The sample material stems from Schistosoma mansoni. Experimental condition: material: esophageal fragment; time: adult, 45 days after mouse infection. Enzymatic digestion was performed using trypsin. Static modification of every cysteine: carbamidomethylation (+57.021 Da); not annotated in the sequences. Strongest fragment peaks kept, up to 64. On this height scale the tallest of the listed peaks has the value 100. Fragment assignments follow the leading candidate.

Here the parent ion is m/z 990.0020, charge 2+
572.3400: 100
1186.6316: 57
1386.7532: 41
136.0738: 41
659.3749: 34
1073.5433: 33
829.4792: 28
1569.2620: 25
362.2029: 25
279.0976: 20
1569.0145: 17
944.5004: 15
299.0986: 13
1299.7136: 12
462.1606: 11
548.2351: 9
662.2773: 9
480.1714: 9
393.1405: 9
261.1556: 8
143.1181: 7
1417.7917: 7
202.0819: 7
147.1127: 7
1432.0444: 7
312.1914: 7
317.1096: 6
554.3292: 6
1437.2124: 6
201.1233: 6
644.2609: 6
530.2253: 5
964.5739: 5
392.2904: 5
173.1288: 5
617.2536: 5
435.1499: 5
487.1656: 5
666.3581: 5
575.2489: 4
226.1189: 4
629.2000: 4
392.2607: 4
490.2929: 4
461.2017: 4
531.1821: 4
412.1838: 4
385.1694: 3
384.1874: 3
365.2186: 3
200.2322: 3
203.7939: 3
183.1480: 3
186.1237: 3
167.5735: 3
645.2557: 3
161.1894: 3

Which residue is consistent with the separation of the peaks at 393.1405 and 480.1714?
Observed 87.0309, residue mass 87.0320, matched to serine (S).

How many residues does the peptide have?
Residues: 18.

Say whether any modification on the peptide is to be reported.
Yes, as follows: deamidation on N10.

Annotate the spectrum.
* 147.1127 = y1 +K
* 261.1556 = y2 +N
* 362.2029 = y3 +T
* 572.3400 = y5 +PL
* 659.3749 = y6 +S
* 829.4792 = y8 +GL
* 944.5004 = y9 +N[Deamidated]
* 1073.5433 = y10 +E
* 1186.6316 = y11 +L
* 1299.7136 = y12 +I
* 1386.7532 = y13 +S
* 279.0976 = b2 +YD
* 393.1405 = b3 +N
* 480.1714 = b4 +S
* 554.3292 = y5-H2O
* 462.1606 = b4-H2O
* 575.2489 = b5-H2O
* 662.2773 = b6-H2O
* 173.1288 = int(SL-CO)
* 201.1233 = int(SL)
* 202.0819 = int(NS)
* 299.0986 = int(DNS-H2O)
* 312.1914 = int(PLT)
* 317.1096 = int(DNS)
* 136.0738 = Y immonium

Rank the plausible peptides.
  YDNSLSILEN[Deamidated]GLSPLTNK - secure